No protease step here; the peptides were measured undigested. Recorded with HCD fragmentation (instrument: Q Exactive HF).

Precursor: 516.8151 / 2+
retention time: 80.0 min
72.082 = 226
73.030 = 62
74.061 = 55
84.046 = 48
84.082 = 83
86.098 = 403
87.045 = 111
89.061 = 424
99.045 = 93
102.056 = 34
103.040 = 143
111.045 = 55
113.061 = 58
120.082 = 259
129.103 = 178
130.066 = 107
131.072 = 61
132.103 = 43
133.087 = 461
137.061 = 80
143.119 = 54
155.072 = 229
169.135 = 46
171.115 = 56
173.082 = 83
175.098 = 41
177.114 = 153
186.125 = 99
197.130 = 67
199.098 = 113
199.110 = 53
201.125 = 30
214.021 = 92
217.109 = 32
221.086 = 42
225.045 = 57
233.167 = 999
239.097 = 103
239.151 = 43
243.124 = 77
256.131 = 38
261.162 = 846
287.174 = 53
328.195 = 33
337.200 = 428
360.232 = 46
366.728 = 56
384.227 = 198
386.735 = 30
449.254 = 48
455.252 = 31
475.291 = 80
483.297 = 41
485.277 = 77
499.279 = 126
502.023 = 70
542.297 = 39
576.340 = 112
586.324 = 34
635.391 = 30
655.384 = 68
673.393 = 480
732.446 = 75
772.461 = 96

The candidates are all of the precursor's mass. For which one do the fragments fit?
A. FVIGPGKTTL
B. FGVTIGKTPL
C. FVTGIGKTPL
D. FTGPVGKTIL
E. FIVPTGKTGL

E, i.e. FIVPTGKTGL.

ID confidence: very high
Matched peaks: V immonium (72.08); T immonium (74.06); K-NH3 immonium (84.08); L/I immonium (86.10); F immonium (120.08); y1 (132.10); int. VP-CO (169.14); y2-H2O (171.12); int. GK (186.13); int. VP (197.13); int. PT (199.11); a2 (233.17); int. PTG (256.13); b2 (261.16); int. TGK (287.17); y7-H2O++ (328.20); y7++ (337.20); b3 (360.23); int. PTGK (384.23); y8++ (386.74); y5 (475.29); int. PTGKT (485.28); int. PTGKTG (542.30); y6 (576.34); y7-H2O (655.38); y7 (673.39); y8 (772.46)